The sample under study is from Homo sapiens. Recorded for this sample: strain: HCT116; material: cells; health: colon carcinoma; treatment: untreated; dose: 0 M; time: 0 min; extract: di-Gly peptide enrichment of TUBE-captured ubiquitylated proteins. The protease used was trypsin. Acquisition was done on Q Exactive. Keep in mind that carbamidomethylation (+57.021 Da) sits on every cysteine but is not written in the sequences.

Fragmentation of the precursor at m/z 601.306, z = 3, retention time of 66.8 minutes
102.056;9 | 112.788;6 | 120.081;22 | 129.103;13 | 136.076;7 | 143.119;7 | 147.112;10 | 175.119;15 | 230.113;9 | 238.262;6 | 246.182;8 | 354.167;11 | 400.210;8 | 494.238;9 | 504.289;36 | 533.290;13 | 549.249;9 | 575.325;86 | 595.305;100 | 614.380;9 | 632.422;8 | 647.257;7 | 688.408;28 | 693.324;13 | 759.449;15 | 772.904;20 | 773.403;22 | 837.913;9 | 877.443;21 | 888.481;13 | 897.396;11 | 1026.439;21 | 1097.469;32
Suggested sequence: QELEREEEALASK(gg)R
Probability: 0.99
Runners-up: none found
PTMs: a diglycine remnant of ubiquitin on K13; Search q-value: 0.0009; Species: Homo sapiens; Neutral mass: 1800.896 Da
Ions assigned: 102.056 = imm(E), 175.119 = y1, 230.113 = a2, 354.167 = b3-NH3, 504.289 = y3, 575.325 = y4, 595.305 = p-H2O^3+, 688.408 = y5, 693.324 = b12^2+, 759.449 = y6, 772.904 = y12^2+, 773.403 = y12^2+ M+1, 888.481 = y7, 897.396 = b7-NH3, 1026.439 = b8-NH3, 1097.469 = b9-NH3